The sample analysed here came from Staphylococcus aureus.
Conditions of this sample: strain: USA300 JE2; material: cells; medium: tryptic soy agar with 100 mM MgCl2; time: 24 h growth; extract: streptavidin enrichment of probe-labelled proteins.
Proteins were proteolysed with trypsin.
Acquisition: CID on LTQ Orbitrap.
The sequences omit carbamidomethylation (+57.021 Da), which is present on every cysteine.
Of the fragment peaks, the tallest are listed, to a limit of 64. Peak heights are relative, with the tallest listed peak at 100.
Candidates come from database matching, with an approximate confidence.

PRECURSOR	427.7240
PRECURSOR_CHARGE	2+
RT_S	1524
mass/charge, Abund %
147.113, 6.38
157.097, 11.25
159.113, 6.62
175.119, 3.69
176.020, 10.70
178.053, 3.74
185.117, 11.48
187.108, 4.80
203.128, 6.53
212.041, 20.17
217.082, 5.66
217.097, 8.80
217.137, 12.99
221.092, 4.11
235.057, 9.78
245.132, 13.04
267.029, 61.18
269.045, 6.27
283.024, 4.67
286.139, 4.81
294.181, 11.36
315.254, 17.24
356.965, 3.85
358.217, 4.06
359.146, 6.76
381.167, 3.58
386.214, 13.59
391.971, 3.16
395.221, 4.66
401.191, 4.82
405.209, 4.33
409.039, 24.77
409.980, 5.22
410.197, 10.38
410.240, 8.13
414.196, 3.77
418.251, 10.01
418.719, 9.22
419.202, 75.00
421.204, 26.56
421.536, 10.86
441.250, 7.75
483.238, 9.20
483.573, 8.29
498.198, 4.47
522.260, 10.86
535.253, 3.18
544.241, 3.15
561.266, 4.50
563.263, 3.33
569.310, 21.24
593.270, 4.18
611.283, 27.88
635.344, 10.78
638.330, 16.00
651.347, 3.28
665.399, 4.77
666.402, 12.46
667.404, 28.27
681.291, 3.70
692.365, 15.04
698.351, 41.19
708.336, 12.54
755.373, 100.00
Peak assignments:
y_1: 147.113
b_2: 157.097
b_3: 286.139
y_2: 294.181
b_4: 414.196
p-H2O^2: 418.719
y_3: 441.250
b_5-NH3: 544.241
b_5: 561.266
y_4: 569.310
y_5: 698.351
b_6: 708.336
y_6: 755.373
Rank 1: VGEQFFK
Conf.: secure, 99%
Calculated monoisotopic mass: 853.4334 Da | Bond coverage: 6 of 6 | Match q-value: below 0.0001